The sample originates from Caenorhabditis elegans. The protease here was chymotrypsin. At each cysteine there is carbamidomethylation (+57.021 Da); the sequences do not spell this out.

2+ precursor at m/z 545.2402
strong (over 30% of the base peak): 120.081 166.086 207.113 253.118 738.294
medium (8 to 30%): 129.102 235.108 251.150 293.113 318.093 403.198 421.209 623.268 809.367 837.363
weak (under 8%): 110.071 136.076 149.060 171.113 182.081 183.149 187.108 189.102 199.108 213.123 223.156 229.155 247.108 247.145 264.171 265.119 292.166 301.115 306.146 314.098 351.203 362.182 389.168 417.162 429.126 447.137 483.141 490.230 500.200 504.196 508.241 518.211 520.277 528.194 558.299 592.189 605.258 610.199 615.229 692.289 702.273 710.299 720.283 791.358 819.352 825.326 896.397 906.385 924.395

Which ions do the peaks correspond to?
y1 166.086 | y2 253.118 | b2 292.166 | b3 421.209 | b4 508.241 | b5 623.268 | b6 738.294 | b7 837.363 | b8 924.395 | y2-H2O 235.108 | b3-H2O 403.198 | b4-H2O 490.230 | b5-H2O 605.258 | b6-H2O 720.283 | b7-H2O 819.352 | b8-H2O 906.385 | a2 264.171 | a6 710.299 | a7 809.367 | a8 896.397 | internal-VS 187.108 | internal-YE-CO 265.119 | internal-YE 293.113 | internal-SDD 318.093 | internal-SDDV 417.162 | internal-ESDD 447.137 | immonium F 120.081 | immonium Y 136.076

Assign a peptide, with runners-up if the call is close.
KYESDDVSF 0.99

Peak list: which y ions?
y1 and y2.